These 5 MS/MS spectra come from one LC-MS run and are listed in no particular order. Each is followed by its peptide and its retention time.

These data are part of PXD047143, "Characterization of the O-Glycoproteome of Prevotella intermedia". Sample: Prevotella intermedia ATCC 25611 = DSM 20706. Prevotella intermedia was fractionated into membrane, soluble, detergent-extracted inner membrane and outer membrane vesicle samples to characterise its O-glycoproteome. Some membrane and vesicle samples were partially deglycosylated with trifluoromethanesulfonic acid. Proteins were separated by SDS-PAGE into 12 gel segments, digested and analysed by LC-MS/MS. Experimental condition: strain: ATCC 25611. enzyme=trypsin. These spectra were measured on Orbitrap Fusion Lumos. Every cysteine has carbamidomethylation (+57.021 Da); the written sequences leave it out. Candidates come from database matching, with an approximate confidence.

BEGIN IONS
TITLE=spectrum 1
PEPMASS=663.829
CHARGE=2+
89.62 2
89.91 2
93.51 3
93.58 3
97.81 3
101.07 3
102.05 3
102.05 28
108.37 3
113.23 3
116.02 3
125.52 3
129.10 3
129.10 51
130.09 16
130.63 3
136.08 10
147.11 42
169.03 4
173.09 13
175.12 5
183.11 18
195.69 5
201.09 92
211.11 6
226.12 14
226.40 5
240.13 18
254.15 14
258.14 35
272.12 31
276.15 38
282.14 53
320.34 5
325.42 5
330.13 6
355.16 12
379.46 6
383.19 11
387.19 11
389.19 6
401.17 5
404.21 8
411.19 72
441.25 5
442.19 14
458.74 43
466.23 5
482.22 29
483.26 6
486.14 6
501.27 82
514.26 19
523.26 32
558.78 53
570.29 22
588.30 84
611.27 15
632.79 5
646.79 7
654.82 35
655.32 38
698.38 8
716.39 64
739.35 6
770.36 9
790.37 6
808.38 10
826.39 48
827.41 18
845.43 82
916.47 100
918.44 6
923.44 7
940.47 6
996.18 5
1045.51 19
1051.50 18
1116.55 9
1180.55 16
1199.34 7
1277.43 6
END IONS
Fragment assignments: 147.11 y1 +K, 276.15 y2 +E, 404.21 y3 +Q, 501.27 y4 +P, 588.30 y5 +S, 716.39 y6 +K, 845.43 y7 +E, 916.47 y8 +A, 458.74 y8^2, 1045.51 y9 +E, 523.26 y9^2, 1116.55 y10 +A, 558.78 y10^2, 211.11 b2 +(-17.03)-QV, 282.14 b3 +A, 411.19 b4 +E, 482.22 b5 +A, 611.27 b6 +E, 826.39 b8 +KS, 923.44 b9 +P, 1051.50 b10 +Q, 1180.55 b11 +E, 129.10 y1-H2O, 130.09 y1-NH3, 258.14 y2-H2O, 387.19 y3-NH3, 483.26 y4-H2O, 570.29 y5-H2O, 698.38 y6-H2O, 514.26 y9-H2O^2, 808.38 b8-H2O, 183.11 a2, 254.15 a3, 383.19 a4, 654.82 precursor-H2O^2, 655.32 precursor-NH3^2, 173.09 internal AE-CO, 201.09 internal AE, 226.12 internal PQ, 272.12 internal AEA, 330.13 internal EAE, 355.16 internal PQE, 401.17 internal AEAE, 441.25 internal KSPQ, 442.19 internal SPQE, 101.07 immonium Q, 102.05 immonium E
Rank 1: (-17.03)-QVAEAEKSPQEK [very strong, 99%]
RT: 22.5 min

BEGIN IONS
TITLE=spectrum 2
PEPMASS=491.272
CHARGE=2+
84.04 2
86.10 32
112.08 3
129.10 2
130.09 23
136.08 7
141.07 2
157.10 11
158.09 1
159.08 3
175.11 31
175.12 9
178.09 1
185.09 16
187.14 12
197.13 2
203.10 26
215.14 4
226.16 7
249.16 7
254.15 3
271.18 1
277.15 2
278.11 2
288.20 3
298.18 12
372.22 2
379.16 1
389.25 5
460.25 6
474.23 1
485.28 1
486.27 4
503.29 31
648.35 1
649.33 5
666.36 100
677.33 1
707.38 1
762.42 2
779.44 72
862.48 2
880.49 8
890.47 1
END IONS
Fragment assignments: 175.12 y1 +R, 288.20 y2 +L, 389.25 y3 +T, 503.29 y4 +N, 666.36 y5 +Y, 779.44 y6 +I, 880.49 y7 +T, 203.10 b2 +TT, 158.09 y1-NH3, 271.18 y2-NH3, 372.22 y3-NH3, 485.28 y4-H2O, 486.27 y4-NH3, 648.35 y5-H2O, 649.33 y5-NH3, 762.42 y6-NH3, 862.48 y7-H2O, 185.09 b2-H2O, 298.18 b3-H2O, 175.11 a2, 187.14 internal TI-CO, 197.13 internal TI-H2O, 215.14 internal TI, 249.16 internal IY-CO, 277.15 internal IY, 278.11 internal YN, 379.16 internal YNT, 86.10 immonium L/I, 136.08 immonium Y
Rank 1: TTIYNTLR [very strong, 99%]
RT: 29.6 min

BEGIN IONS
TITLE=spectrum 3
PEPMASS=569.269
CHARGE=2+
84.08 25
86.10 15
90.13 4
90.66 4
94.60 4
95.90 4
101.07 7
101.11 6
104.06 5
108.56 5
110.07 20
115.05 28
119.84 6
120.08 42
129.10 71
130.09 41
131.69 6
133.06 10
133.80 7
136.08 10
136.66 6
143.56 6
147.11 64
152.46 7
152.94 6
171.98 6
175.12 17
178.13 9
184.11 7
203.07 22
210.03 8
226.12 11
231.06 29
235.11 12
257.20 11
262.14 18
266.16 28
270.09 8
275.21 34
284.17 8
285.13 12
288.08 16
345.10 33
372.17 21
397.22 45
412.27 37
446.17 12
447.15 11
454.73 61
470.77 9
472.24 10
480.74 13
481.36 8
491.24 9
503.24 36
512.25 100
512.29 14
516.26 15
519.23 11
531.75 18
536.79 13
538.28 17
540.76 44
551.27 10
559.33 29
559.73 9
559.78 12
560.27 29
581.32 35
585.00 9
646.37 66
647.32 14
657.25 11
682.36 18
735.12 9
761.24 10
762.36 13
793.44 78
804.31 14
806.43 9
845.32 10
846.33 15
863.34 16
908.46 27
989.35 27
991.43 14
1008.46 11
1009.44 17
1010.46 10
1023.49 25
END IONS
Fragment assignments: 147.11 y1 +K, 275.21 y2 +K, 412.27 y3 +H, 559.33 y4 +F, 646.37 y5 +S, 793.44 y6 +F, 397.22 y6^2, 908.46 y7 +D, 454.73 y7^2, 345.10 b3 +DND, 863.34 b7, 991.43 b8 +K, 129.10 y1-H2O, 130.09 y1-NH3, 257.20 y2-H2O, 503.24 y8-NH3^2, 845.32 b7-H2O, 560.27 precursor-H2O^2, 372.17 internal SFH, 519.23 internal FSFH, 84.08 immonium K-NH3, 101.11 immonium K, 110.07 immonium H, 120.08 immonium F
Rank 1: DNDFSFHKK [strong, 95%]
RT: 21.5 min

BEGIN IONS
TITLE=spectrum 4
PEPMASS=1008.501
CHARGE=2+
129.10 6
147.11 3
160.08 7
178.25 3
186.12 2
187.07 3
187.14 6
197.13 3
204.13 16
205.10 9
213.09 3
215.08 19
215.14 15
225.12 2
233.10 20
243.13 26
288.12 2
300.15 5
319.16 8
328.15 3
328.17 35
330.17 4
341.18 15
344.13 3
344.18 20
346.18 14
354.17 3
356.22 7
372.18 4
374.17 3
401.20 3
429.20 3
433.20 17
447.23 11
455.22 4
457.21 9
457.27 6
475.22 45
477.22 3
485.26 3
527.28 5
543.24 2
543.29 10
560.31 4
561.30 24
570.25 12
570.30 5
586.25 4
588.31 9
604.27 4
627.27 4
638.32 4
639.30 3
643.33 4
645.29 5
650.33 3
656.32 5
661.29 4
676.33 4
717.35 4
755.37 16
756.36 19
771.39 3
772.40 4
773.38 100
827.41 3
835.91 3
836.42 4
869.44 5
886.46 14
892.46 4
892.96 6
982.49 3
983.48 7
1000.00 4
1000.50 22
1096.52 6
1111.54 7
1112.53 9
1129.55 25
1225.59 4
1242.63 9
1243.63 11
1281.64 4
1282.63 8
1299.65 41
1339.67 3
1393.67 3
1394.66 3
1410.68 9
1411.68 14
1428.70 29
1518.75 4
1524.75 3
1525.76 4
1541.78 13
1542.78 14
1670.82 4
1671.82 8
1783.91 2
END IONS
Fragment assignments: 147.11 y1 +K, 204.13 y2 +G, 319.16 y3 +D, 433.20 y4 +N, 561.30 y5 +K, 676.33 y6 +D, 773.38 y7 +P, 886.46 y8 +L, 1000.50 y9 +N, 1129.55 y10 +E, 1242.63 y11 +L, 1299.65 y12 +G, 650.33 y12^2, 1428.70 y13 +E, 1541.78 y14 +I, 771.39 y14^2, 1670.82 y15 +E, 835.91 y15^2, 1783.91 y16 +L, 892.46 y16^2, 233.10 b2 +MT, 346.18 b3 +L, 475.22 b4 +E, 588.31 b5 +I, 717.35 b6 +E, 1243.63 b11, 129.10 y1-H2O, 186.12 y2-H2O, 543.29 y5-H2O, 755.37 y7-H2O, 982.49 y9-H2O, 983.48 y9-NH3, 1111.54 y10-H2O, 1281.64 y12-H2O, 1282.63 y12-NH3, 1410.68 y13-H2O, 1411.68 y13-NH3, 1524.75 y14-NH3, 827.41 y15-NH3^2, 215.08 b2-H2O, 328.17 b3-H2O, 457.21 b4-H2O, 570.30 b5-H2O, 756.36 b7-H2O, 869.44 b8-H2O, 1112.53 b10-H2O, 205.10 a2, 447.23 a4, 560.31 a5, 187.07 internal EG, 187.14 internal TL-CO, 197.13 internal TL-H2O, 213.09 internal PD, 215.14 internal TL, 225.12 internal LE-H2O, 243.13 internal LE, 300.15 internal IEG, 341.18 internal PDK, 344.18 internal TLE, 354.17 internal EIE-H2O, 356.22 internal LEI, 372.18 internal EIE, 429.20 internal EIEG, 455.22 internal PDKN, 457.27 internal TLEI, 485.26 internal LEIE, 570.25 internal PDKND, 627.27 internal PDKNDG, 836.42 y15^2 iso1, 892.96 y16^2 iso1, 1525.76 y14-NH3 iso1, 1542.78 y14 iso1
Rank 1: MTLEIEGLENLPDKNDGK [very strong, 99%]
RT: 43.1 min

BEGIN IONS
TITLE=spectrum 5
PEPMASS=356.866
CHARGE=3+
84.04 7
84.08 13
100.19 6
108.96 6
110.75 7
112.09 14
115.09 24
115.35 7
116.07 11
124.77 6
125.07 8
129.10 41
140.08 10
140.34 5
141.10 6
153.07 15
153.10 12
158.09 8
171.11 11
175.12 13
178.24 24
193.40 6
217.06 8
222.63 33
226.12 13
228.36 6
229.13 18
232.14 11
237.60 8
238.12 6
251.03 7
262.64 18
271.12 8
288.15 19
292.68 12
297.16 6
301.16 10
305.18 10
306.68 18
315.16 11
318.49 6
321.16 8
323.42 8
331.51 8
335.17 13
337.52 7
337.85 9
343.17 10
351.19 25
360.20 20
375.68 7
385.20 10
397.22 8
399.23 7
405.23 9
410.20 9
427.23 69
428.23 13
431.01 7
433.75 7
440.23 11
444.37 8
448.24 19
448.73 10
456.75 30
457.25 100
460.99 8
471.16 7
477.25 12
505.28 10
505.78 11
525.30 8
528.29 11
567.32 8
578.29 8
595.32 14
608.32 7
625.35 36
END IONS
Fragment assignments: 175.12 y1 +R, 232.14 y2 +G, 360.20 y3 +Q, 457.25 y4 +P, 229.13 y4^2, 528.29 y5 +A, 625.35 y6 +P, 456.75 y8^2 +MR, 288.15 b2 +RM, 222.63 b3^2 +R, 306.68 b5^2 +PA, 158.09 y1-NH3, 343.17 y3-NH3, 440.23 y4-NH3, 608.32 y6-NH3, 271.12 b2-NH3, 427.23 b3-NH3, 262.64 b4-NH3^2, 595.32 b5-NH3, 351.19 precursor-NH3^3, 226.12 internal PQ, 297.16 internal APQ, 385.20 internal MRP, 84.04 immonium Q-NH3, 112.09 immonium R-NH3
Rank 1: RMRPAPQGR [very strong, 99%]
RT: 17.3 min